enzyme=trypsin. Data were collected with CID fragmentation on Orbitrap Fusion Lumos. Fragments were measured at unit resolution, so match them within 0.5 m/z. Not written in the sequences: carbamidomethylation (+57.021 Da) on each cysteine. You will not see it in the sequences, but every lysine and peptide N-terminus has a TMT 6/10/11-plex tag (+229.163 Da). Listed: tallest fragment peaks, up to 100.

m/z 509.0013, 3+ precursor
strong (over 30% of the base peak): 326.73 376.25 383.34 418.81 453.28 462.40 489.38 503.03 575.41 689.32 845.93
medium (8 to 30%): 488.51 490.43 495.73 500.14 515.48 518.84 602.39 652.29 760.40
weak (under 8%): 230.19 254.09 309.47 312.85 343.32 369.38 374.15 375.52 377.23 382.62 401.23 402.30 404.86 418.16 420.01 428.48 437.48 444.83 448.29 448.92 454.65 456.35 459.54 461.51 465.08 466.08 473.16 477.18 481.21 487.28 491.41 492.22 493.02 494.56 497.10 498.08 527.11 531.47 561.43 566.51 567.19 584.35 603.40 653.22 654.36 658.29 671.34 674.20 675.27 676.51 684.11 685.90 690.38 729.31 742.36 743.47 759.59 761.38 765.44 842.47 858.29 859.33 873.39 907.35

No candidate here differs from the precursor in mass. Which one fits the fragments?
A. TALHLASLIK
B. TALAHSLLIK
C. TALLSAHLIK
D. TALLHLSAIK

The answer is A, TALHLASLIK. How many b and y ions match? 17 for A, 8 for B, 9 for C and 10 for D.

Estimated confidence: 99%
Explained peaks: 453.28: b7-H2O(2+); 418.81: b6(2+); 489.38: y2; 383.34: b5(2+); 326.73: b4(2+); 462.40: b7(2+); 689.32: y4; 376.25: y1; 503.03: p-H2O(3+); 575.41: b9(2+); 760.40: y5; 652.29: b4; 602.39: y3; 515.48: b3; 490.43: y2 M+1; 518.84: b8(2+); 377.23: y1 M+1; 690.38: y4 M+1; 761.38: y5 M+1; 487.28: a3; 653.22: b4 M+1; 402.30: b2; 437.48: y6(2+); 603.40: y3 M+1